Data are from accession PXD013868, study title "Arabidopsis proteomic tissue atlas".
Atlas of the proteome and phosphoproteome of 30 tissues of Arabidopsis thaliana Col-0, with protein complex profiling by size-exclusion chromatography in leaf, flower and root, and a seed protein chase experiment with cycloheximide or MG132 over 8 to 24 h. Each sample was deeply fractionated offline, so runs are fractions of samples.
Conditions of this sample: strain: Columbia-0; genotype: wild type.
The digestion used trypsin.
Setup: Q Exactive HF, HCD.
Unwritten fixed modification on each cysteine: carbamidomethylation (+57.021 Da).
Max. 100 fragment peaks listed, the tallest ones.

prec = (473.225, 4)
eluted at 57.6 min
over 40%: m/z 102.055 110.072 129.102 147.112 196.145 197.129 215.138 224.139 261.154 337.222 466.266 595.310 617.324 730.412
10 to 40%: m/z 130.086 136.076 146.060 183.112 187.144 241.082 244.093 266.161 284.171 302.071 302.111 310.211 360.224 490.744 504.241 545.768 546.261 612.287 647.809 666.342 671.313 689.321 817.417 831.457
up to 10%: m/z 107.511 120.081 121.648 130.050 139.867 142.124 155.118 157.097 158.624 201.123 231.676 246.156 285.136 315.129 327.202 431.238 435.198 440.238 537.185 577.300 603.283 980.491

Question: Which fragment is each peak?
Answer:
102.055 → imm E
110.072 → imm H
120.081 → imm F
129.102 → y1-H2O+
130.086 → y1-NH3+
136.076 → imm Y
147.112 → y1+
197.129 → a2+
266.161 → y2-H2O+
284.171 → y2+
310.211 → a3+
315.129 → int ADQ
431.238 → y3+
490.744 → y7++
545.768 → y8-H2O++
546.261 → y8-NH3++
603.283 → y9-H2O++
612.287 → y9++
647.809 → y10++
671.313 → y5-H2O+
689.321 → y5+
817.417 → y6+
980.491 → y7+

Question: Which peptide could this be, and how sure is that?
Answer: {"[Gln->pyro-Glu]-QIIEEADQYKEEFHK": "90%"}

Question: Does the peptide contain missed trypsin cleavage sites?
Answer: Cleavage was missed after K10, for a total of 1.

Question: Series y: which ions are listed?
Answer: y1, y2, y3, y5, y6, y7, y9 and y10.

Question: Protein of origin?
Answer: Clathrin light chain 2 (CLC2, O04209), residues 115 to 129 (not unique: other genes encoding it, 1).

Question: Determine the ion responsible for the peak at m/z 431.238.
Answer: That peak, m/z 431.238, is y3+: the last 3 residues (FHK), charge 1+.